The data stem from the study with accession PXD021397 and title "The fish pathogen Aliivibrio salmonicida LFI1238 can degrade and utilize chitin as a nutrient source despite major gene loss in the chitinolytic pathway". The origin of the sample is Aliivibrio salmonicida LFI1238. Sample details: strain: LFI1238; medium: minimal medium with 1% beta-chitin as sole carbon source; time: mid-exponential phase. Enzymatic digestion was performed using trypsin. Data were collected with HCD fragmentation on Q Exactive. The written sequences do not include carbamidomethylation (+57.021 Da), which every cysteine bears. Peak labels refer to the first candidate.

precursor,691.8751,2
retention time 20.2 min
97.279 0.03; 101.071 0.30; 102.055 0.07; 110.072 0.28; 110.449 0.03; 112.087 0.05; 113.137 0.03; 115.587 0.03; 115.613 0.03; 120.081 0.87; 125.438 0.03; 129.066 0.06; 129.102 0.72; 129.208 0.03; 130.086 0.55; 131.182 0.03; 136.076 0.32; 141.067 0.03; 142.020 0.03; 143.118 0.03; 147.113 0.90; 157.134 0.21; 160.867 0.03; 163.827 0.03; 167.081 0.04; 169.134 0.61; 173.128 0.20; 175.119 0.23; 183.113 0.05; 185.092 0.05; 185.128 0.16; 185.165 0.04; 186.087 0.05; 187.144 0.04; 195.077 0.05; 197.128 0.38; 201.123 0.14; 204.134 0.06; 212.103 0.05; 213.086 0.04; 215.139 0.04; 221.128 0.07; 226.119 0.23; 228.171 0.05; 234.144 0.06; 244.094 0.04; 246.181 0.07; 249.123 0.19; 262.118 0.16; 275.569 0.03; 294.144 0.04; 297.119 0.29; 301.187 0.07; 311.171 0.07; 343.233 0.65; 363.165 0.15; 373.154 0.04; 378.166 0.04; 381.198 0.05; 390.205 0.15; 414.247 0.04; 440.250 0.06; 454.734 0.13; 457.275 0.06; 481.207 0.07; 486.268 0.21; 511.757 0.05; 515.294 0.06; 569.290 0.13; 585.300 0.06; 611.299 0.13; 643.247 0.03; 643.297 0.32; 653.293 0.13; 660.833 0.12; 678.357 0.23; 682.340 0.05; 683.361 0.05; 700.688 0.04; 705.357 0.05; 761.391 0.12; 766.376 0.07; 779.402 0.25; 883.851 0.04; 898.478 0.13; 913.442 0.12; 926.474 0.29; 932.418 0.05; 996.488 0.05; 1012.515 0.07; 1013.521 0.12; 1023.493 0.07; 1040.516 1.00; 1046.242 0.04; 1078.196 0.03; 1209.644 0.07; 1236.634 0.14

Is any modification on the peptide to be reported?
Modifications to report: none.

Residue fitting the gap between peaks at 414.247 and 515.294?
The spacing of 101.047 matches threonine (T), whose residue mass is 101.048.

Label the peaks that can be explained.
imm R-NH3 112.087
imm F 120.081
y1-H2O 129.102
y1-NH3 130.086
imm Y 136.076
y1 147.113
internal-PV-CO 169.134
internal-VT-CO 173.128
internal-VT-H2O 183.113
internal-PV 197.128
internal-VT 201.123
internal-NP 212.103
internal-TF-CO 221.128
y2-H2O 228.171
y2 246.181
internal-TF 249.123
internal-FN 262.118
internal-NPV 311.171
y3 343.233
internal-TFN 363.165
b7-H2O²⁺ 381.198
b7²⁺ 390.205
b4 414.247
y4-NH3 440.250
b8-H2O²⁺ 454.734
y4 457.275
b9-H2O²⁺ 511.757
b5 515.294
b10²⁺ 569.290
b6 678.357
precursor-NH3²⁺ 683.361
b7-H2O 761.391
b7 779.402
a8 898.478
b8 926.474
a9 1012.515
b9-NH3 1023.493
b9 1040.516
b11 1236.634

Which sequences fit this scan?
1. RGVTTYTFNPVK, 99%

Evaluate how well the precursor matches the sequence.
Error +0.2 ppm vs. calculated m/z 691.8750.

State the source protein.
Sodium/proton-dependent alanine carrier protein (VSAL_II1002, B6ESR1), residues 468 to 479.